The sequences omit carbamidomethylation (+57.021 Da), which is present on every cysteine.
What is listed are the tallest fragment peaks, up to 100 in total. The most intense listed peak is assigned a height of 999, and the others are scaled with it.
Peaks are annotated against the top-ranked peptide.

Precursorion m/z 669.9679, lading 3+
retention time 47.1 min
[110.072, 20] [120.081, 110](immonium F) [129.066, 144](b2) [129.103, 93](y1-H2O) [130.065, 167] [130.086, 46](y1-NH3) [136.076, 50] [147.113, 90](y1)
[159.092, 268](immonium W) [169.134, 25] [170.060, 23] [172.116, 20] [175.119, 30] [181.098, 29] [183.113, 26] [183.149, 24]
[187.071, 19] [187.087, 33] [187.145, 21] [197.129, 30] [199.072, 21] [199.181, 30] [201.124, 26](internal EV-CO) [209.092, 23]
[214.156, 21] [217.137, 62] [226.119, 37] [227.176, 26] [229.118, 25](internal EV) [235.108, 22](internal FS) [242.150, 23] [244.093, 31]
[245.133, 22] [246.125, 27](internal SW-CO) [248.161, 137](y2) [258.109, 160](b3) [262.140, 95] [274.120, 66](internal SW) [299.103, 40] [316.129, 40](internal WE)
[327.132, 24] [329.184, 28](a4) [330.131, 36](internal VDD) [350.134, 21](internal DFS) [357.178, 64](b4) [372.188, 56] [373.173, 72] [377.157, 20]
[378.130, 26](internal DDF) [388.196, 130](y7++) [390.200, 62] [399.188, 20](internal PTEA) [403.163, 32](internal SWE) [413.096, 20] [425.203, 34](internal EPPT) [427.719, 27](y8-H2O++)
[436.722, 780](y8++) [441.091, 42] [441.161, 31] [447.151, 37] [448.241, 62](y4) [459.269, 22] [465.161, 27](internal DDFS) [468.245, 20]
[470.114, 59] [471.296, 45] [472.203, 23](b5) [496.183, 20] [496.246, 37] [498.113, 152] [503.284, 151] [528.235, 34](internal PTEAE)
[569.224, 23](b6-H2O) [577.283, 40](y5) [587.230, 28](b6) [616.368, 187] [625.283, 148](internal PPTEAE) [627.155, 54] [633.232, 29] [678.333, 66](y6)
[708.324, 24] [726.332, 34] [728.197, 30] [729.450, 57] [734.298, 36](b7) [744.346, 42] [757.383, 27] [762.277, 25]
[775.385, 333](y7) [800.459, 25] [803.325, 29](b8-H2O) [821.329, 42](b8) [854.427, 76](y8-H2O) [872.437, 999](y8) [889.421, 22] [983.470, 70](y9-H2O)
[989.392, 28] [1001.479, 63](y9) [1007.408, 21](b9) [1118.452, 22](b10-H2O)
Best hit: GAEVDDFSWEPPTEAETK (99%)
Elemental formula: C88H126N20O34; Calculated mass: 2006.8745 Da; Precursor error: +3.7 ppm; Share of listed intensity explained: 66%; Organism: Homo sapiens; Observed mass: 2006.882 Da; Stretches of unproven order: G1-A2, A15-E16

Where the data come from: The sample was sourced from Homo sapiens. How were the ions fragmented? By HCD.